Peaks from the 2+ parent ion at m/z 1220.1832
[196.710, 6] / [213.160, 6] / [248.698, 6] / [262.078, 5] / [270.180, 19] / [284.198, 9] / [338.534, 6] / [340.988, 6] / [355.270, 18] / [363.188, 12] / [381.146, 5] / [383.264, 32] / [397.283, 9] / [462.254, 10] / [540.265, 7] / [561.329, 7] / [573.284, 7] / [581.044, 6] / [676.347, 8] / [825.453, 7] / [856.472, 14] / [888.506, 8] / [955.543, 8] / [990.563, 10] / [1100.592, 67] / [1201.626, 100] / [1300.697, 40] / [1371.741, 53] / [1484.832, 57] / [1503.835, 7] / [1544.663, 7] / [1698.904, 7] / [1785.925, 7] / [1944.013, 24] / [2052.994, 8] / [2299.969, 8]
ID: LVGIISASDVIAVTPDLVDVVSEK (prob. 0.99)
Calculated mass: 2438.3520 Da
Bonds covered: 17 of 23
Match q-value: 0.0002
Protein match: Putative signal-transduction protein (NVIE_022870, A0A060HTX1)
Residues: 126-149
Protein's organism: Nitrososphaera viennensis
Measured neutral mass: 2438.352 Da
Order not shown by the fragments: L1-V2, S6-A7, P15-D16, L17-V18, S22-K24
Marked peaks: 1201.626 = y(11) | 1100.592 = y(10) | 1484.832 = y(14) | 1371.741 = y(13) | 1300.697 = y(12) | 383.264 = b(4) | 1944.013 = y(19) | 270.180 = b(3) | 355.270 = a(4) | 856.472 = b(9) | 363.188 = y(3) | 462.254 = y(4) | 284.198 = internal GII | 955.543 = b(10) | 888.506 = y(8) | 676.347 = y(6) | 1785.925 = y(17) | 1698.904 = y(16) | 540.265 = internal PDLVD | 561.329 = y(5) | 213.160 = b(2)

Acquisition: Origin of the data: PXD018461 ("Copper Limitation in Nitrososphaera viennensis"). The sample is from Nitrososphaera viennensis EN76. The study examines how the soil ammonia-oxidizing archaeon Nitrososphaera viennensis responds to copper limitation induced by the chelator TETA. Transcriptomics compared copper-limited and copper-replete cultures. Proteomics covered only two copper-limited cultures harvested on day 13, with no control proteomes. Sample conditions: strain: EN76; material: cells; treatment: copper limitation (TETA chelator); time: 13 days; extract: TRIzol protein extract. enzyme=trypsin. The data come from Q Exactive Plus. Processing: isotope clusters collapsed and converted to charge 1; other peaks left as measured.